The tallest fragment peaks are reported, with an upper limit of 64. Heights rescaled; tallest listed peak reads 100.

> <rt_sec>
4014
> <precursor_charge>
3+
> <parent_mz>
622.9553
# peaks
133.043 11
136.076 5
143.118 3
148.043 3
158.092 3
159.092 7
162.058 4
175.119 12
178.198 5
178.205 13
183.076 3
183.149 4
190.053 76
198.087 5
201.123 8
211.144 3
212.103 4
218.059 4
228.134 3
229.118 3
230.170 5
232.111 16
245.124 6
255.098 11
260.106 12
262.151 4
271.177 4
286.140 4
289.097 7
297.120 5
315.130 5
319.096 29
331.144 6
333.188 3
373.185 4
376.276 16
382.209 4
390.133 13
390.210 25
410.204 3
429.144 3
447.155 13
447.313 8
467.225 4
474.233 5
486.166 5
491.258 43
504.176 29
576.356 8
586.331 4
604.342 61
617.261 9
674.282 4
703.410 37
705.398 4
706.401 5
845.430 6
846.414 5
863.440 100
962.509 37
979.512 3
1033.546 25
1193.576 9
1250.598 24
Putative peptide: [Acetyl]-M[Oxidation]EAGGLGC[Carbamidomethyl]AVC[Carbamidomethyl]VLTGASR [0.99]
Modifications: acetylation on the N-terminus, oxidation on M1, carbamidomethylation on C8 and carbamidomethylation on C11; Mass error: +0.4 ppm; Backbone bonds with an ion: 17 of 17; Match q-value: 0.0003; From protein: Sepiapterin reductase (Spr, Q91XH5); Residues: 1-18; Taxon: Mus musculus; Precursor neutral mass: 1865.844 Da
Peak identities: 133.043: imm C(cam) | 158.092: y1-NH3 | 162.058: a1 | 175.119: y1 | 190.053: b1 | 218.059: GC[Carbamidomethyl] internal | 228.134: GGL internal | 232.111: VC[Carbamidomethyl]-CO internal | 245.124: y2-NH3 | 255.098: b2-CH4SO | 260.106: VC[Carbamidomethyl] internal | 262.151: y2 | 289.097: GC[Carbamidomethyl]A internal | 315.130: EAGG internal | 319.096: b2 | 331.144: LGC[Carbamidomethyl] internal | 333.188: y3 | 373.185: y4-NH3 | 390.133: b3 | 390.210: y4 | 429.144: b4-H2O | 447.155: b4 | 474.233: y5-NH3 | 486.166: b5-H2O | 491.258: y5 | 504.176: b5 | 586.331: y6-H2O | 604.342: y6 | 617.261: b6 | 674.282: b7 | 703.410: y7 | 845.430: y8-H2O | 846.414: y8-NH3 | 863.440: y8 | 962.509: y9 | 1033.546: y10 | 1193.576: y11 | 1250.598: y12

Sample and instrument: Sample organism: Mus musculus. The sample was digested using trypsin. Fragmentation: HCD; instrument: Orbitrap Fusion Lumos.